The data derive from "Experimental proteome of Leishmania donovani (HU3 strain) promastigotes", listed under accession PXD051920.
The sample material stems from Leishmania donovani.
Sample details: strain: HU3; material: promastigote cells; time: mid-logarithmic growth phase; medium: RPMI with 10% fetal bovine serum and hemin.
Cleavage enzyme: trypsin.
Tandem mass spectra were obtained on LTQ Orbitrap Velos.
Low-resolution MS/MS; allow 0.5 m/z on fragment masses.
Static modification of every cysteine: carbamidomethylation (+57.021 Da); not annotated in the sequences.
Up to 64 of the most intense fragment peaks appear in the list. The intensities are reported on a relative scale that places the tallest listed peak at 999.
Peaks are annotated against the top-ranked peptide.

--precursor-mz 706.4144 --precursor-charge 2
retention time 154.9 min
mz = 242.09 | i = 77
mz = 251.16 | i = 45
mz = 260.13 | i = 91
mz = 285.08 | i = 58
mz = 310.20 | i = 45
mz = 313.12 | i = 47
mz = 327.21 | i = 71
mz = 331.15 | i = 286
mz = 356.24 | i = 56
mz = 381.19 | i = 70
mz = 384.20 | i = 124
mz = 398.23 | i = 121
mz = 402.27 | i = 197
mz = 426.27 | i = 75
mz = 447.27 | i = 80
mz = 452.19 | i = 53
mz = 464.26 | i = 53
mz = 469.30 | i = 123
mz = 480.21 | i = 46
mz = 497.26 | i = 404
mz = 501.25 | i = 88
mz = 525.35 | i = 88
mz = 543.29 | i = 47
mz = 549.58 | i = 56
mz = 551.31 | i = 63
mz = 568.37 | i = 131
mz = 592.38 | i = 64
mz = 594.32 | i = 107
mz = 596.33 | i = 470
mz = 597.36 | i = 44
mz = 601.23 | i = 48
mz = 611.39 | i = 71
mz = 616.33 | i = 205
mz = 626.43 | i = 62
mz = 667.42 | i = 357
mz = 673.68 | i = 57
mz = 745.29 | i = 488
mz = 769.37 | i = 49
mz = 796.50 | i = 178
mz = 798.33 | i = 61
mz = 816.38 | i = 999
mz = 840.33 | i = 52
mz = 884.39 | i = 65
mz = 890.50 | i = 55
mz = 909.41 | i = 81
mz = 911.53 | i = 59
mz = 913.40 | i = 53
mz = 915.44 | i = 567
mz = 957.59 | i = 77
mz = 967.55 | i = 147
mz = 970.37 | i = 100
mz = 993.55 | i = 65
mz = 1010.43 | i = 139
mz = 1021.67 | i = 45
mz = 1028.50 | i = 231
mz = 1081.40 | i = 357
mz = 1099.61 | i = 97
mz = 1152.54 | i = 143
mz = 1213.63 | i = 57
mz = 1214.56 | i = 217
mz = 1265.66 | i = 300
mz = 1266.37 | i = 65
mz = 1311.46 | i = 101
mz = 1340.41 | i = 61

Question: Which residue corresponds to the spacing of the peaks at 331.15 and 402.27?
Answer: The distance between the peaks is 71.12, which fits the residue mass of alanine (A), 71.04.

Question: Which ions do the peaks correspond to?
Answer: 816.38 [y8]; 915.44 [y9]; 745.29 [y7]; 596.33 [b7]; 497.26 [b6]; 667.42 [b8]; 1081.40 [b12]; 1265.66 [b14]; 331.15 [y3]; 1028.50 [y10]; 616.33 [y6]; 402.27 [y4]; 796.50 [b9]; 1152.54 [b13]; 1010.43 [b11]; 568.37 [a7]; 384.20 [b5]; 469.30 [a6]; 1099.61 [y11]; 260.13 [y2]; 501.25 [y5]; 798.33 [y8-H2O]; 911.53 [b10]; 285.08 [a4]; 356.24 [a5]; 313.12 [b4]; 480.21 [b6-NH3]; 597.36 [b7 isotope]

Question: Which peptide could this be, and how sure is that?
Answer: AVAAALVAEDVAALK, confident

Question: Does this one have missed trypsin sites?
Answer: No missed sites.

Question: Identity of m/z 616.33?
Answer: m/z 616.33 = y6; the last 6 residues (DVAALK), charge 1+.

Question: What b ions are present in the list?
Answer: b4, b5, b6, b7, b8, b9, b10, b11, b12, b13 and b14.